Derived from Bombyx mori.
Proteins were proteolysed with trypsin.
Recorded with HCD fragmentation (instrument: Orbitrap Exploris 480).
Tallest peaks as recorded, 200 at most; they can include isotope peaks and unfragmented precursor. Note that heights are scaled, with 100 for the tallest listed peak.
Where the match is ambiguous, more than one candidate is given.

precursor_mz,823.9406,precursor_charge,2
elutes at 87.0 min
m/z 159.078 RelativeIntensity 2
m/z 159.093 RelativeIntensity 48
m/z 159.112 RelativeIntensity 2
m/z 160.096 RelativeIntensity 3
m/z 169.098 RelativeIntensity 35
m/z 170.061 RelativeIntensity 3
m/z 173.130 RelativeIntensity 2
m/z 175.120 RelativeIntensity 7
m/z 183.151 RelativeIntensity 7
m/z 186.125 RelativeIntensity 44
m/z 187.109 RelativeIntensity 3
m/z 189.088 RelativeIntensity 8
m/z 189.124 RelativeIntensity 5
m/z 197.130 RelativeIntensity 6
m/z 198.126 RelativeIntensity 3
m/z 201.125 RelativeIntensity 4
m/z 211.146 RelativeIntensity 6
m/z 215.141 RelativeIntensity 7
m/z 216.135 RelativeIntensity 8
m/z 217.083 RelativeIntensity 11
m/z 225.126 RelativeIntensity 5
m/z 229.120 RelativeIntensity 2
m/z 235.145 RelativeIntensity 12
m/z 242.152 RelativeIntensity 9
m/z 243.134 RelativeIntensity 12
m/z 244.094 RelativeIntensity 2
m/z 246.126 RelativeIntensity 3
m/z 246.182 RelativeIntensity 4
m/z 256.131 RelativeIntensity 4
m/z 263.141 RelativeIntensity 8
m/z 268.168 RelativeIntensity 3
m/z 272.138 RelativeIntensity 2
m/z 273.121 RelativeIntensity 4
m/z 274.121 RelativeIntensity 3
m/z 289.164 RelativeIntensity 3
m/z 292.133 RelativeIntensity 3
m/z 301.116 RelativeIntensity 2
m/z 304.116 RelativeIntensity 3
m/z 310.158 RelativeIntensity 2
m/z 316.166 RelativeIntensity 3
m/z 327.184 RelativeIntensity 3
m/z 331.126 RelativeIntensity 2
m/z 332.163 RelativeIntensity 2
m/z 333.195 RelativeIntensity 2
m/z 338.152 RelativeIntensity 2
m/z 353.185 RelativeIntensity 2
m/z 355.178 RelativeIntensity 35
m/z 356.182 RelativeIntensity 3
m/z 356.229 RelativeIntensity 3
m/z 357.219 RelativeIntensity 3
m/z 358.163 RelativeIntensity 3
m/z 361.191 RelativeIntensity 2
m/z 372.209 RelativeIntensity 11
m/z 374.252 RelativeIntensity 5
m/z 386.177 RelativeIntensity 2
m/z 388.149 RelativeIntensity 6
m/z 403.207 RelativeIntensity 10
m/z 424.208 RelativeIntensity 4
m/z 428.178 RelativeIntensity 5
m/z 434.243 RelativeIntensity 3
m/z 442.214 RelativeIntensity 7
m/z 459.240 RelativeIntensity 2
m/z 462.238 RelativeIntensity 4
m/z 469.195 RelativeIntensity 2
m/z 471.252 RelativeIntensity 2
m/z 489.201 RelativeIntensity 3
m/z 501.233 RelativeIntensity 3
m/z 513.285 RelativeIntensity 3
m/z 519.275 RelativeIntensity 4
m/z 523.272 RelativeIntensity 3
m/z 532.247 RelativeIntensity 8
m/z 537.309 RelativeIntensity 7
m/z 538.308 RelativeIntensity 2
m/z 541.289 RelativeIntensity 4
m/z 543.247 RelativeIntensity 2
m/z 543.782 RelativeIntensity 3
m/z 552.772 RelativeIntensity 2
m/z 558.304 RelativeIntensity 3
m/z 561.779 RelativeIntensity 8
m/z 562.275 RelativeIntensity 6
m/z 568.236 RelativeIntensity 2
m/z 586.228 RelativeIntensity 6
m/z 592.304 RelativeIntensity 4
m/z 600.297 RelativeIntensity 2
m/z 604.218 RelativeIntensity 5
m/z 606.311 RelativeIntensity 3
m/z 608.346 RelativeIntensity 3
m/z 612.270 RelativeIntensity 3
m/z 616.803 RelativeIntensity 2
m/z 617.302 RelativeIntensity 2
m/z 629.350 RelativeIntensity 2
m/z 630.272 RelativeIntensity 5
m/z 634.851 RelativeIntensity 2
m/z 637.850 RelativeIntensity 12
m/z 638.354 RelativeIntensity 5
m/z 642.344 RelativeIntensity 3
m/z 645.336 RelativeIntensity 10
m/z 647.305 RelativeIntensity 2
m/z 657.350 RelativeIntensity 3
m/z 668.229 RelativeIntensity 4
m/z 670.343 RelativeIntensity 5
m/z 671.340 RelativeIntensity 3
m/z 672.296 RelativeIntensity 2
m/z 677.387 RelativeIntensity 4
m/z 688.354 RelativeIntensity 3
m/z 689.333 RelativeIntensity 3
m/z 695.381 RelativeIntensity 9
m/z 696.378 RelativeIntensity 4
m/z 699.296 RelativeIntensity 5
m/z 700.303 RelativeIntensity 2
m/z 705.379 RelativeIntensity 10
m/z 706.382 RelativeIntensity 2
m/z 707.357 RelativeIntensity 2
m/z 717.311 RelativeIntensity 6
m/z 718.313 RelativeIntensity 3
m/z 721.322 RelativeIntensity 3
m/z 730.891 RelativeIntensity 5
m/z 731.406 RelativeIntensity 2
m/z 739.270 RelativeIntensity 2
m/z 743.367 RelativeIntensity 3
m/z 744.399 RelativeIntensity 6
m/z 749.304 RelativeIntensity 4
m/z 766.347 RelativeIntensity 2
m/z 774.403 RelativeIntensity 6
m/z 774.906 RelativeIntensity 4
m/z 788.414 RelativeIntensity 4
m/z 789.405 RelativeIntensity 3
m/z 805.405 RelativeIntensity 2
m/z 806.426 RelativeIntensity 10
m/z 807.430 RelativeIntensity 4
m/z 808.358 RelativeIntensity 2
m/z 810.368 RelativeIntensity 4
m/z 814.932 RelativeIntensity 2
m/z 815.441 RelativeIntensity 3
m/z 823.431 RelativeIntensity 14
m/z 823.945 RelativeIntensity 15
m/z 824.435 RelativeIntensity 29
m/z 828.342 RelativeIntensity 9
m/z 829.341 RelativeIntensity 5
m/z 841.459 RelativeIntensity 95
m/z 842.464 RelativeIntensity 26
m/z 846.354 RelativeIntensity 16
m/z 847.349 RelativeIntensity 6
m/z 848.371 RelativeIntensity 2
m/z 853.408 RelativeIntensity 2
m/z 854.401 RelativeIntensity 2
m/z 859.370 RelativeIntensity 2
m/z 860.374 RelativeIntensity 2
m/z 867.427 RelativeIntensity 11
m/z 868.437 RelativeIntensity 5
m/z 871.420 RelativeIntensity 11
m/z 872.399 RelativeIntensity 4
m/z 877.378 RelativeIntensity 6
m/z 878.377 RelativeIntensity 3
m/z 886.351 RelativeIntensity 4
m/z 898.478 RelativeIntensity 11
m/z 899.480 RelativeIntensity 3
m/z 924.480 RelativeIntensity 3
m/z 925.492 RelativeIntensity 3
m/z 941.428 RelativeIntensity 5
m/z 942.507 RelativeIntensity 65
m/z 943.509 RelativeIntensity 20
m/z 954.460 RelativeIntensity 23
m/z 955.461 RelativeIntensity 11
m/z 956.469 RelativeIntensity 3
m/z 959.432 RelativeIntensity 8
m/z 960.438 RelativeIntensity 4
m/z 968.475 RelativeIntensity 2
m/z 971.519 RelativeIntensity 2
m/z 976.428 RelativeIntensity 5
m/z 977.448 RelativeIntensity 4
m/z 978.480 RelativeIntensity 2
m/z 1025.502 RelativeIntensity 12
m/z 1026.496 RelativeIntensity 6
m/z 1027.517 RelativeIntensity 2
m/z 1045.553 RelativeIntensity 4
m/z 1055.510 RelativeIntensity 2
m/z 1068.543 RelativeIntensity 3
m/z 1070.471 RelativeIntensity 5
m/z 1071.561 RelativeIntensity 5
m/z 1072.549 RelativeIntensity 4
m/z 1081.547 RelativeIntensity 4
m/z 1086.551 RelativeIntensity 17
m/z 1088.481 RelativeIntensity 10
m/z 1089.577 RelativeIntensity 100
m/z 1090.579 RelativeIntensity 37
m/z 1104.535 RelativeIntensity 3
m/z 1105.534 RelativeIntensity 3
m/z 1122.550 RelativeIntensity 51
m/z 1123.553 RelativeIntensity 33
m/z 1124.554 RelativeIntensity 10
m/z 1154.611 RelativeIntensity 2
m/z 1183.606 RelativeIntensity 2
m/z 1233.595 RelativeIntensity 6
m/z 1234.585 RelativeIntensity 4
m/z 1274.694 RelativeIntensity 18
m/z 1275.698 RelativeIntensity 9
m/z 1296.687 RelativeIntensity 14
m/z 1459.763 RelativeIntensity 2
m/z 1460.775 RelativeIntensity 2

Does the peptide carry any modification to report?
Yes, the peptide is modified: carbamidomethylation on K4.

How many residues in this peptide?
Number of residues: 13.

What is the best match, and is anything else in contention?
1. VSWK[Carbamidomethyl]FTPVLENNR | very likely, 90%

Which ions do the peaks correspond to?
175.120 y1; 289.164 y2; 403.207 y3; 532.247 y4; 645.336 y5; 744.399 y6; 841.459 y7; 942.507 y8; 1089.577 y9; 1274.694 y10; 637.850 y10(2+); 1460.775 y11; 730.891 y11(2+); 774.403 y12(2+); 187.109 b2; 558.304 b4; 705.379 b5; 806.426 b6; 272.138 y2-17; 386.177 y3-17; 1071.561 y9-18; 1072.549 y9-17; 169.098 b2-18; 355.178 b3-18; 688.354 b5-17; 788.414 b6-18; 789.405 b6-17; 159.112 a2; 814.932 precursor-18(2+); 823.945 precursor(2+); 197.130 int. PV; 215.141 int. LE-28; 225.126 int. LE-18; 243.134 int. LE; 244.094 int. EN; 246.126 int. SW-28; 274.121 int. SW; 333.195 int. K[Carbamidomethyl]F; 434.243 int. K[Carbamidomethyl]FT; 459.240 int. SWK[Carbamidomethyl]; 519.275 int. WK[Carbamidomethyl]F; 606.311 int. SWK[Carbamidomethyl]F; 159.093 imm. W; 160.096 imm. W iso1; 356.182 b3-18 iso1; 638.354 y10(2+) iso1; 706.382 b5 iso1; 774.906 y12(2+) iso1; 807.430 b6 iso1; 842.464 y7 iso1; 943.509 y8 iso1; 1090.579 y9 iso1; 1275.698 y10 iso1

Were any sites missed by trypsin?
Zero.

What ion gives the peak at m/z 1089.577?
Peak at m/z 1089.577, assigned y9: the last 9 residues (FTPVLENNR), charge 1+.

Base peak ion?
The ion y9 accounts for m/z 1089.577: the last 9 residues (FTPVLENNR), charge 1+.